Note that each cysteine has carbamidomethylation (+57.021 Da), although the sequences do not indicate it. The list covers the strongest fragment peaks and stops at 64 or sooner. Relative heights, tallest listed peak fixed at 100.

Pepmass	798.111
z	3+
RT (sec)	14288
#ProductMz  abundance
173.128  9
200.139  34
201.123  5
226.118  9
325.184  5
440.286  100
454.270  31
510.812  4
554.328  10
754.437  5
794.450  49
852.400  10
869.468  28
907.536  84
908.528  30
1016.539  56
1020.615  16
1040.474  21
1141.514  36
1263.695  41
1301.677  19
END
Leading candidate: LRQPDALLIAGDIFDTVNPPVK
Estimated confidence: 0.90
Modifications: none
Monoisotopic mass: 2391.3162 Da
Share of listed intensity explained: 77%
Protein: Nuclease SbcCD subunit D (sbcD, Q88LB0)
Location: 37-58
Order not fixed by the main ion series: L1-L7, G11-D12, T16-V17, P19-K22
Labelled peaks: internal TV-CO 173.13, internal TV 201.12, internal QP 226.12, y4 440.29, b8^2 454.27, b9^2 510.81, y5 554.33, y7 754.44, b7 794.45, y8 869.47, b8 907.54, y9 1016.54, b9 1020.62, b12 1263.70, y12 1301.68

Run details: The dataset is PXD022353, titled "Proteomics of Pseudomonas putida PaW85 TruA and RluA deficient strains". The sample under study is from Pseudomonas putida KT2440. Experimental condition: strain: PaW85 (KT2440 isogenic); material: whole cells; genotype: rluA deletion; medium: M9 glucose + casamino acids; time: mid-log phase. Digested with trypsin. Recorded on LTQ Orbitrap XL.